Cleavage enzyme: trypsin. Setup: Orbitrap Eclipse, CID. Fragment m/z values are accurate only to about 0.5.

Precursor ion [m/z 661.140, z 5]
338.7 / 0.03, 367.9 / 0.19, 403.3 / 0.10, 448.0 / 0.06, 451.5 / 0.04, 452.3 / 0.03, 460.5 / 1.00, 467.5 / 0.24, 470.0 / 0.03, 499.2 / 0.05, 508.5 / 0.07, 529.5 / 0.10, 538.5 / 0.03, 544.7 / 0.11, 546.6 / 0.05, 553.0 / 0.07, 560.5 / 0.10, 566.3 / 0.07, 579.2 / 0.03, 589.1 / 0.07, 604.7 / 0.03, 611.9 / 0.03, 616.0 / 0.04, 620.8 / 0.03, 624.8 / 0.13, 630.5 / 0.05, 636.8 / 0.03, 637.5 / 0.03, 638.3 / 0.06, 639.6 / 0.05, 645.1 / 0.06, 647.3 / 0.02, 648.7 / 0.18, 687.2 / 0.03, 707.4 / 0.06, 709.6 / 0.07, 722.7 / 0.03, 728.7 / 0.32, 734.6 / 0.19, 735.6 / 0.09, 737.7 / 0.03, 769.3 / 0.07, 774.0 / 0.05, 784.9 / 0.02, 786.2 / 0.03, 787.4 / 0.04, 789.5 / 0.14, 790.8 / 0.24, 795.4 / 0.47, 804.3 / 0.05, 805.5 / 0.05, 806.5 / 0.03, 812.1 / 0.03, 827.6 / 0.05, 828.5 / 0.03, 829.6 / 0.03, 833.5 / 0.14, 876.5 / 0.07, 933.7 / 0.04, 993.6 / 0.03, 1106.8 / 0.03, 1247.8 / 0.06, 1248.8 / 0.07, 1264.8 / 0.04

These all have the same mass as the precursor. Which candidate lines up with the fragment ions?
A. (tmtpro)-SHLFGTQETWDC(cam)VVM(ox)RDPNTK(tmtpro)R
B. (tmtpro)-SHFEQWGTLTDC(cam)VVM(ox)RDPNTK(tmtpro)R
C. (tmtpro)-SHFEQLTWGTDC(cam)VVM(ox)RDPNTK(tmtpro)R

Chosen: B ((tmtpro)-SHFEQWGTLTDC(cam)VVM(ox)RDPNTK(tmtpro)R). Tally of matched b and y ions: 10 for A, 22 for B and 17 for C.

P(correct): 0.98
Fragment annotation:
460.5,y5²⁺
728.7,y16³⁺
467.5,b5²⁺
790.8,y17³⁺
833.5,y18³⁺
529.5,b2
560.5,b6²⁺
403.3,b4²⁺
787.4,b4-H2O